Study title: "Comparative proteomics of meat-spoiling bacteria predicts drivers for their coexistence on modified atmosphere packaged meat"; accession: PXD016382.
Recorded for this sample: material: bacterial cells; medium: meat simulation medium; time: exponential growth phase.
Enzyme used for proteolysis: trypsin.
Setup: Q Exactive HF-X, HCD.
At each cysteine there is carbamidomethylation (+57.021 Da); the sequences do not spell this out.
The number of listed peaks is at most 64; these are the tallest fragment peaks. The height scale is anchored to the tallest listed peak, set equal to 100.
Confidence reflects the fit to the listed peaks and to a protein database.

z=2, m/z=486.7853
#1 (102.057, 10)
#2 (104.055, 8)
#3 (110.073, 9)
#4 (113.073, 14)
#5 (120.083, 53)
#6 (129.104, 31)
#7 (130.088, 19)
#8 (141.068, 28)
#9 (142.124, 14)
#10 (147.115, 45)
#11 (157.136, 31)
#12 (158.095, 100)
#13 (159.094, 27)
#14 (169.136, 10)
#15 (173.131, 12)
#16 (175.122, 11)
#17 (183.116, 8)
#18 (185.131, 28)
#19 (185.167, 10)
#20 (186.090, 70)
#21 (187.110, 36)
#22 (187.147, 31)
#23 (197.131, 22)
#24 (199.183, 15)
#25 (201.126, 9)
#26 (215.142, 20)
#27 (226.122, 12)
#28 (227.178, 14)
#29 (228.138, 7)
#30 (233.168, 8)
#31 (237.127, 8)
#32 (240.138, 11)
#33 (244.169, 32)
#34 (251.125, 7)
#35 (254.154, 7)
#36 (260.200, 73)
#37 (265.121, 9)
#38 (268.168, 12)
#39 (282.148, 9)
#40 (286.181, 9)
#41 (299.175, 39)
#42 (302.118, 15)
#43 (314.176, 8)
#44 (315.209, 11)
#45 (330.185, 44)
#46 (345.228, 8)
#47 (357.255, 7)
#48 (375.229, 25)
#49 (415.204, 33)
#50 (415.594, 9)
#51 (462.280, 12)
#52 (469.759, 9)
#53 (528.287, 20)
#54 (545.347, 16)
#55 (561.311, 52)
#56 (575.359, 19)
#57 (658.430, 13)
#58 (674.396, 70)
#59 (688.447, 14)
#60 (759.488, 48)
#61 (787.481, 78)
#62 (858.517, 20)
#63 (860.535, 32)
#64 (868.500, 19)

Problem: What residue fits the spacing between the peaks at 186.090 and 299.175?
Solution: The gap is 113.085, which matches leucine or isoleucine (L/I), residue mass 113.084.

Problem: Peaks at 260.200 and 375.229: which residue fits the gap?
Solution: Taking the difference yields 115.029, in agreement with aspartate (D), residue mass 115.027.

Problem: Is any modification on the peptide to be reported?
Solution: Negative.

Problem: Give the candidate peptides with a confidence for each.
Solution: NALLWDIK, 0.99

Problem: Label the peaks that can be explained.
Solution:
158.095  a_2
787.481  y_6
260.200  y_2
674.396  y_5
186.090  b_2
561.311  y_4
147.115  y_1
299.175  b_3
415.204  internal LWD
129.104  y_1-H2O
157.136  internal AL-CO
185.131  internal AL
159.094  immonium W
375.229  y_3
528.287  internal LLWD
858.517  y_7
130.088  y_1-NH3
302.118  internal WD
199.183  internal LL-CO
227.178  internal LL
282.148  b_3-NH3

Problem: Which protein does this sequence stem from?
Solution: PRD domain-containing protein (MX635_07070, A0AAW8R927, Carnobacterium divergens), residues 116 to 123 (shared; other genes: 1).

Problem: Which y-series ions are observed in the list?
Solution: y1, y2, y3, y4, y5, y6 and y7.